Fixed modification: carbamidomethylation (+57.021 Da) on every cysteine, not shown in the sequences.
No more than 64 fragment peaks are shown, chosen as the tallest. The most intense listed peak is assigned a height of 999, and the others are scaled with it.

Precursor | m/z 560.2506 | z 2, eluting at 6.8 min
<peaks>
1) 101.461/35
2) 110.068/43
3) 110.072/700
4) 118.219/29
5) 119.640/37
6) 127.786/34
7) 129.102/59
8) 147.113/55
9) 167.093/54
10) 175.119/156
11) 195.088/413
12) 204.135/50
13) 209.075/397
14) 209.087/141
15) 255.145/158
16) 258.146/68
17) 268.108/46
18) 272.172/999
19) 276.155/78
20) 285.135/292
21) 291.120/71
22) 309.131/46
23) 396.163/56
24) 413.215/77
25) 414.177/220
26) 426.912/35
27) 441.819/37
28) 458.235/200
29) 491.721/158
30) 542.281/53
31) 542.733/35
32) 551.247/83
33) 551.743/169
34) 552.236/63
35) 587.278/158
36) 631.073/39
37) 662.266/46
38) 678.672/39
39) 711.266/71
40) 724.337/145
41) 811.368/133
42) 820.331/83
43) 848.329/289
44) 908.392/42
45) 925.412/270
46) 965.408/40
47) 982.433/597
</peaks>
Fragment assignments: immonium H = 110.072, a2 = 167.093, y1 = 175.119, b2 = 195.088, y2-NH3 = 255.145, y2 = 272.172, y5-H2O++ = 285.135, b3-H2O = 291.120, b3 = 309.131, b4 = 396.163, y4 = 458.235, y9++ = 491.721, parent-H2O++ = 551.247, y5 = 587.278, b6 = 662.266, y6 = 724.337, y7 = 811.368, a8 = 820.331, b8 = 848.329, y8-NH3 = 908.392, y8 = 925.412, y9-NH3 = 965.408, y9 = 982.433
Best match: HGNSHQ[Deamidated]GEPR
Est. probability: 99%
Runners-up: none close
Matched intensity: 73%
Bonds covered: 8 of 9
Protein's organism: Homo sapiens

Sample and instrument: The biological material was derived from Homo sapiens. Recorded for this sample: material: stimulated saliva; extract: LysC and trypsin digest; method: nano-LC C18 reversed phase, Q Exactive HF, top12 DDA HCD. Protease for the digest: trypsin. How were the ions fragmented? By HCD.